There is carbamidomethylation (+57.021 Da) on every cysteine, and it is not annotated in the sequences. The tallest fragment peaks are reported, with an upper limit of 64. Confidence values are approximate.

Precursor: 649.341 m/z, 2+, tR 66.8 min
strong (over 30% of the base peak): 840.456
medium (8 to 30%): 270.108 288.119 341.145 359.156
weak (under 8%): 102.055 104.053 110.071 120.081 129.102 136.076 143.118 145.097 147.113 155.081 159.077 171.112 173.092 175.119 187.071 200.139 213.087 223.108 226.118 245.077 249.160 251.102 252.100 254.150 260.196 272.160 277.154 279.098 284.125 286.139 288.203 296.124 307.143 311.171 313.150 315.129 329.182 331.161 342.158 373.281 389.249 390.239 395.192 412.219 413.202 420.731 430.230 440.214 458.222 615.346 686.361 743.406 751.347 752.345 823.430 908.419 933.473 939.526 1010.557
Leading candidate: GETAVPGAPETLR (prob. 0.99)
Elemental formula: C55H92N16O20 | Backbone bonds with an ion: 9 of 12 | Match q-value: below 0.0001 | Protein: Glycerol-3-phosphate phosphatase (Pgp, Q8CHP8) | Residues: 42-54 | Species: Mus musculus | Precursor neutral mass: 1296.667 Da | Stretches of unproven order: G1-E2, G7-A8, P9-E10
Annotated peaks:
m/z 102.06: Imm-E
m/z 143.12: internal-AV-CO
m/z 145.10: internal-TA-CO
m/z 155.08: internal-PG
m/z 159.08: a2
m/z 171.11: internal-AV
m/z 173.09: internal-TA
m/z 175.12: y1
m/z 187.07: b2
m/z 226.12: internal-PGA
m/z 254.15: internal-VPG
m/z 270.11: b3-H2O
m/z 272.16: internal-TAV
m/z 288.12: b3
m/z 288.20: y2
m/z 331.16: a4
m/z 341.15: b4-H2O
m/z 359.16: b4
m/z 389.25: y3
m/z 412.22: y8-NH3 2+
m/z 420.73: y8 2+
m/z 430.23: a5
m/z 440.21: b5-H2O
m/z 458.22: b5
m/z 615.35: y5
m/z 743.41: y7
m/z 823.43: y8-NH3
m/z 840.46: y8
m/z 939.53: y9
m/z 1010.56: y10

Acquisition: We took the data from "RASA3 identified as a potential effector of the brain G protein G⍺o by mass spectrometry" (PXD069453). The biological material was derived from Mus musculus. Proteolysis: trypsin. What were the spectra measured on? Q Exactive Plus.